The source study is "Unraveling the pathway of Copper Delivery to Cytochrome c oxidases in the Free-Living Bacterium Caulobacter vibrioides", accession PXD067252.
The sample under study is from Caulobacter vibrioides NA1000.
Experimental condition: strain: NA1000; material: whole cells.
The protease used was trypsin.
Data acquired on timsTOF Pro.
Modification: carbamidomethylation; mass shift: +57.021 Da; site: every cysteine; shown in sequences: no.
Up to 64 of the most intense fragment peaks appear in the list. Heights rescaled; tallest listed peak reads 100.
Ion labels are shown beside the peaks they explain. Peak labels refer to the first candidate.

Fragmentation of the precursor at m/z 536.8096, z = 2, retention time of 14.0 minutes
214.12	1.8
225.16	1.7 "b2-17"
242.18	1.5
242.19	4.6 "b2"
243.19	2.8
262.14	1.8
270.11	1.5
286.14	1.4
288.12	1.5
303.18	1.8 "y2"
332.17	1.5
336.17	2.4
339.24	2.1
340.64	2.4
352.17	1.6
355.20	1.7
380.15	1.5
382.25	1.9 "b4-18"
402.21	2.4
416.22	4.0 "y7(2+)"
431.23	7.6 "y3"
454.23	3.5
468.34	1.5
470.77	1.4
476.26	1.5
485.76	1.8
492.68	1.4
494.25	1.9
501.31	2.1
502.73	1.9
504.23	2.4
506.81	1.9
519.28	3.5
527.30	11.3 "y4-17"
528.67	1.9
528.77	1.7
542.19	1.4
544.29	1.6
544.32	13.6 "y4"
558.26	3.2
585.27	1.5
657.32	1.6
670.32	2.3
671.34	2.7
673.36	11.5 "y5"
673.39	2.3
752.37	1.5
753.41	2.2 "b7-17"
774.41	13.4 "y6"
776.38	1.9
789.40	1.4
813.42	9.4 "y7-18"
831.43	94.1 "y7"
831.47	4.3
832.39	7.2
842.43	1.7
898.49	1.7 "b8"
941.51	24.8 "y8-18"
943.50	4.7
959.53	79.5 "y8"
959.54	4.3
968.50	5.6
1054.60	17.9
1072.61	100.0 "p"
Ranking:
1. IKGTEIQQR (prob. 99%)
PTMs: none
Chemical formula: C45H81N15O15
Calculated monoisotopic mass: 1071.6037 Da
Mass error: +0.9 ppm
Matched intensity: 76%
Bonds covered: 8 of 8
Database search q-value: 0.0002
Protein match: Acyl-CoA dehydrogenase (CCNA_01368, A0A0H3C7R5)
Location: 327-335